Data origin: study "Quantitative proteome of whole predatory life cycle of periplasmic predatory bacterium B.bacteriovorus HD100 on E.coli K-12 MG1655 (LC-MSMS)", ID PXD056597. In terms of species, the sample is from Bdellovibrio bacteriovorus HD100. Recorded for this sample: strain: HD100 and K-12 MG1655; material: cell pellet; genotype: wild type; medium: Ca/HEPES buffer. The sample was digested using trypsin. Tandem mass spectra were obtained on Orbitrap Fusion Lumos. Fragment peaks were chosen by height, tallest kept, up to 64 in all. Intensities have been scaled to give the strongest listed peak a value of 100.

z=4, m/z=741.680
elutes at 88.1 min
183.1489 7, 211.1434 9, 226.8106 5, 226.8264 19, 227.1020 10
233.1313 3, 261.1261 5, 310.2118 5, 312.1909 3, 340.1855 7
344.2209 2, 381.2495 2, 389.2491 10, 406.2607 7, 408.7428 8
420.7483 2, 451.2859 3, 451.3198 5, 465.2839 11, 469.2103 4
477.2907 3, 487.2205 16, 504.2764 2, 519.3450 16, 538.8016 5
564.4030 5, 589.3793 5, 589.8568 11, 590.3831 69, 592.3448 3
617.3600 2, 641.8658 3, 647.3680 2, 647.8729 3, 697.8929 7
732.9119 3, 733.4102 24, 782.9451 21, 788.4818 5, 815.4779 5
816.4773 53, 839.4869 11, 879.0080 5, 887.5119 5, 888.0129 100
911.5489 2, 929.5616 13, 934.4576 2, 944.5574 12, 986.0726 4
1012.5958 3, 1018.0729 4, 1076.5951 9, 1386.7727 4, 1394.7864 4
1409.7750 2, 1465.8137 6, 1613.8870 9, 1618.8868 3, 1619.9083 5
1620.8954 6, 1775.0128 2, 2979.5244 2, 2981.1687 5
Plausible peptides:
1. [+304.2071]-TLAPEIM[+15.9949]IPLVATDK[+304.2071]ELDTLR | 99%
Calculated monoisotopic mass: 2962.6910 Da
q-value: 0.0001
Protein match: Pyruvate, phosphate dikinase (ppdK, Q6MNT6)
Protein's organism: Bdellovibrio bacteriovorus
Neutral mass: 2962.691 Da
Identified fragments: y3 389.2491; y4 504.2764; y5 617.3600; y7 2+ 589.8568; y8 2+ 647.3680; y9 1394.7864; y9 2+ 697.8929; y10 1465.8137; y10 2+ 733.4102; y11 2+ 782.9451; y12 2+ 839.4869; y13 1775.0128; y13 2+ 888.0129; y13 3+ 592.3448; y14 2+ 944.5574; y15 2+ 1018.0729; b1 406.2607; b2 519.3450; b3 590.3831; b5 816.4773; b6 929.5616; b7 1076.5951; y13-H2O 2+ 879.0080; y15-CH4SO 2+ 986.0726; b6-H2O 911.5489; b7-CH4SO 1012.5958; b20-NH3 2+ 1386.7727; a5 788.4818; IP-CO internal 183.1489; IP internal 211.1434; PE internal 227.1020; IM[+15.9949]-CO internal 233.1313; IM[+15.9949] internal 261.1261; PLV internal 310.2118; PEI internal 340.1855; PLVA internal 381.2495; PEIM[+15.9949] internal 487.2205; y8 2+ iso1 647.8729